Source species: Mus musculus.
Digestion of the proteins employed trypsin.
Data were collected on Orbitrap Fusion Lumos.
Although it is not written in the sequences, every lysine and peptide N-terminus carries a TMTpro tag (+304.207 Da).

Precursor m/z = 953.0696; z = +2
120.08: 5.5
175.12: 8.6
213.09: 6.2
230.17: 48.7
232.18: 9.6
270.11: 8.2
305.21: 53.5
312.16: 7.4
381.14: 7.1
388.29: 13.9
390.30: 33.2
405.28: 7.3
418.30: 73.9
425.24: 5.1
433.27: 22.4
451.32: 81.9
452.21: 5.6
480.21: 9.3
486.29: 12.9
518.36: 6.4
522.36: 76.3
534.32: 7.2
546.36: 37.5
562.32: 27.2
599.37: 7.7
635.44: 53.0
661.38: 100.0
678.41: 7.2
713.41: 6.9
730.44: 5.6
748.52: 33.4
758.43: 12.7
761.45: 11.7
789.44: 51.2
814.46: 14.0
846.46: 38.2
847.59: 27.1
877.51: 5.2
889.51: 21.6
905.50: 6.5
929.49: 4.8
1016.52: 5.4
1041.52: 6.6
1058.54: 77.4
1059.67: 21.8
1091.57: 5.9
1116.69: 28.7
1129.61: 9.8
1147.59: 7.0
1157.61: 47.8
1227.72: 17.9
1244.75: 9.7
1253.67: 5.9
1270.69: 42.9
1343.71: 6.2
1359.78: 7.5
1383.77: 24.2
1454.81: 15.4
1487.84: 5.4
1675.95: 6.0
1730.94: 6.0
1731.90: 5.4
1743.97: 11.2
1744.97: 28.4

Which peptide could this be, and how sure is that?
1. LQDQGPDVLLAK - very high, 99%

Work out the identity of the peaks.
213.09 = internal PD, 270.11 = internal GPD, 305.21 = whole tag, 312.16 = internal PDV, 390.30 = a1, 418.30 = b1, 425.24 = internal PDVL, 451.32 = y1, 518.36 = a2, 522.36 = y2, 546.36 = b2, 635.44 = y3, 661.38 = b3, 748.52 = y4, 761.45 = a4, 789.44 = b4, 846.46 = b5, 847.59 = y5, 1041.52 = b7-17, 1058.54 = b7, 1059.67 = y7, 1116.69 = y8, 1129.61 = a8, 1157.61 = b8, 1227.72 = y9-17, 1244.75 = y9, 1253.67 = b9-17, 1270.69 = b9, 1359.78 = y10, 1383.77 = b10, 1454.81 = b11, 1487.84 = y11

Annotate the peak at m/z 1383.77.
The ion b10 accounts for m/z 1383.77: the first 10 residues (LQDQGPDVLL), charge 1+.

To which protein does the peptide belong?
Inter alpha-trypsin inhibitor, heavy chain 4 (Itih4, A6X935), residues 497 to 508.

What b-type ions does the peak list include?
b1, b2, b3, b4, b5, b7, b8, b9, b10 and b11.

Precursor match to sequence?
The error is +1.0 ppm, given a calculated m/z of 953.0687.